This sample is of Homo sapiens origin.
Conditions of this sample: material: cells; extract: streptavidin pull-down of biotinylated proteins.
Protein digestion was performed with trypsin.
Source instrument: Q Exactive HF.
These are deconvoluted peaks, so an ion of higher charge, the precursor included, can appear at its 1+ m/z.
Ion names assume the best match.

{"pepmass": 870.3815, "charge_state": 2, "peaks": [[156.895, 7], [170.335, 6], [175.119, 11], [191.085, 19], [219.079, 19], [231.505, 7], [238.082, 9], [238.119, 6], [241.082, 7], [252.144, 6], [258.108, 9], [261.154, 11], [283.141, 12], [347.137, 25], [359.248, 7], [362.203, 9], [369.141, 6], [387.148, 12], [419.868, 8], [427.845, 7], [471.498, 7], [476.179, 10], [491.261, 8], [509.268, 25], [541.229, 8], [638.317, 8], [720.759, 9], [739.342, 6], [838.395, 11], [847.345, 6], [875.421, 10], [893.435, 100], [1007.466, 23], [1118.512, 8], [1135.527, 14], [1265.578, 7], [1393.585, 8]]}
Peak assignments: {"261.154": "y2 +NK", "362.203": "y3 +T", "509.268": "y4 +F", "638.317": "y5 +E", "893.435": "y8 +PGT", "1007.466": "y9 +N", "1135.527": "y10 +Q", "219.079": "b2 +M[Oxidation]A", "347.137": "b3 +Q", "476.179": "b4 +E", "491.261": "y4-H2O", "875.421": "y8-H2O", "1118.512": "y10-NH3", "283.141": "b3-CH4SO", "191.085": "a2", "258.108": "internal QE", "369.141": "internal QEE-H2O", "387.148": "internal QEE"}
Putative peptide: M[Oxidation]AQEEQNPGTEFTNK [very high]
Molecular formula: C71H110N20O29S
Mass error: +0.9 ppm
Taxon: Homo sapiens